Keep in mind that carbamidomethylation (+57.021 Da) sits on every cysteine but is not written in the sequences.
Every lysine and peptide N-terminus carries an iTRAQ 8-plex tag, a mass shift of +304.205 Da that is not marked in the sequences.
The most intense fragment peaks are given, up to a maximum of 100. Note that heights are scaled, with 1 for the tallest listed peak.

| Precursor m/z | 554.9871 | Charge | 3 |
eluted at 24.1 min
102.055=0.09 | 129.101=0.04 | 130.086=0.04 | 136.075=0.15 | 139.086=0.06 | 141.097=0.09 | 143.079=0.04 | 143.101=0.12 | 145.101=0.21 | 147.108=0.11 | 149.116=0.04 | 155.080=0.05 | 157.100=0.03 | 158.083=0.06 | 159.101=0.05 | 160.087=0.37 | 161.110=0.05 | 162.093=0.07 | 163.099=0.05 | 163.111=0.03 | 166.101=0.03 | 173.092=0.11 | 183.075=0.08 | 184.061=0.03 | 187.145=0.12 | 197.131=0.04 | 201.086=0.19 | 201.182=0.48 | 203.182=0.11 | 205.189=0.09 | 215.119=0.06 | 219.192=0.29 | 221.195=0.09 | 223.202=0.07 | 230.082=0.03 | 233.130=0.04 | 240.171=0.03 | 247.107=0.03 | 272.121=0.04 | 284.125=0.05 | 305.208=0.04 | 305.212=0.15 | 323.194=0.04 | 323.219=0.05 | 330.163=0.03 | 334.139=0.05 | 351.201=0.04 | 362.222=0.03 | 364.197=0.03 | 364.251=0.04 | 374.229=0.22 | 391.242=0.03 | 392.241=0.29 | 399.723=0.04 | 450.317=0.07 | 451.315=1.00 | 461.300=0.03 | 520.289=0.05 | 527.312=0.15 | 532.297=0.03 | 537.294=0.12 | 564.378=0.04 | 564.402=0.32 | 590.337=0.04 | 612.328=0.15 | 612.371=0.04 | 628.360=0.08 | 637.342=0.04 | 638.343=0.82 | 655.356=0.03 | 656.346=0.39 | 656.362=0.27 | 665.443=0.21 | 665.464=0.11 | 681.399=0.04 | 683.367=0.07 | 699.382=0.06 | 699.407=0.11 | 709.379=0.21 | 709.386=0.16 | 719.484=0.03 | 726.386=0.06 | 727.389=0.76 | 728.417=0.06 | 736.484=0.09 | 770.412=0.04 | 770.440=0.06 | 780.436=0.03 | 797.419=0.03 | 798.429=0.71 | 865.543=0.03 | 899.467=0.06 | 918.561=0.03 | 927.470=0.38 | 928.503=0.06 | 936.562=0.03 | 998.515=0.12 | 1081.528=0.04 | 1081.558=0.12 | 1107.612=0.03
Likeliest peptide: SYTAAEATLK, probability 0.99
Modified residues: only the fixed ones | Calculated monoisotopic mass: 1661.9450 Da | Explained intensity: 54% | Measured neutral mass: 1661.939 Da | Order taken from the database: Y2-T3
Matched peaks: {"451.32": "y1", "638.34": "b3-H2O", "727.39": "b4", "798.43": "b5", "927.47": "b6", "564.40": "y2", "392.24": "b1", "656.36": "b3", "709.38": "b4-H2O", "665.44": "y3", "201.09": "internal AE", "136.08": "Y immonium", "305.21": "cleaved tag", "527.31": "a2", "998.52": "b7", "1081.56": "b8-H2O", "537.29": "b2-H2O", "173.09": "internal TA", "102.06": "E immonium", "736.48": "y4", "183.08": "internal AE-H2O", "628.36": "a3", "155.08": "internal TA-H2O", "364.25": "a1", "272.12": "internal AAE", "918.56": "y6-H2O", "936.56": "y6", "865.54": "y5"}

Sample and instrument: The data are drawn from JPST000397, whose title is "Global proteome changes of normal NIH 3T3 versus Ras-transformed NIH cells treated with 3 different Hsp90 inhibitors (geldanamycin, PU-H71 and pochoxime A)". The origin of the sample is Mus musculus. Sample conditions: material: cultured fibroblast cells; time: 24 h treatment; medium: DMEM with 10% fetal bovine serum; mixed in run: normal NIH-3T3 and Ras-transformed NIH-3T3 cells treated with vehicle (DMSO), geldanamycin, PU-H71 or pochoxime A. Cleaved with trypsin. What were the spectra measured on? TripleTOF 5600.